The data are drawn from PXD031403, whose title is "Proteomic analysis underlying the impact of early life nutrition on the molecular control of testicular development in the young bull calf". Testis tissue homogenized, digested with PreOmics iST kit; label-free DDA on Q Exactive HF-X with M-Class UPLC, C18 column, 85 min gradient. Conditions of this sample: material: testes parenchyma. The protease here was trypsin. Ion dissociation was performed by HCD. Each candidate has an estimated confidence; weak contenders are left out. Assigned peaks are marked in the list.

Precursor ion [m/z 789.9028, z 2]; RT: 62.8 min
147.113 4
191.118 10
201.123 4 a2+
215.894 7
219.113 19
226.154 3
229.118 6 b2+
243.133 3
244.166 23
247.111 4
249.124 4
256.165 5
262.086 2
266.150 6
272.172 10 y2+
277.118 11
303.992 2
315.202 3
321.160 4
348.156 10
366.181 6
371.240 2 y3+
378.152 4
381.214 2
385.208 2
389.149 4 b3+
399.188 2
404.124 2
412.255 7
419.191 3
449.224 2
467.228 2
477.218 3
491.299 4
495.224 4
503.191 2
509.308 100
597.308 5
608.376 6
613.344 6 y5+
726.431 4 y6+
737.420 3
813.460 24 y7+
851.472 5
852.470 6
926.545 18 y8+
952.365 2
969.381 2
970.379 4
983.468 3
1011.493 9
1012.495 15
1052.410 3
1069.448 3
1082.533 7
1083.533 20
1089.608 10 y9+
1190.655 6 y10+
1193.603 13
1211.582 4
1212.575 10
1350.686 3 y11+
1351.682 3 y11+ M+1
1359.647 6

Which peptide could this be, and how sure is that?
#1 VEC[Carbamidomethyl]TYISINQVPR [almost certain]

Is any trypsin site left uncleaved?
The peptide contains none.

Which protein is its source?
Secernin-1 (SCRN1, P83939), residues 52 to 64.

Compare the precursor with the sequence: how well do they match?
That is an error of +2.4 ppm, since the calculated m/z is 789.9009.

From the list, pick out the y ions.
y2, y3, y5, y6, y7, y8, y9, y10 and y11.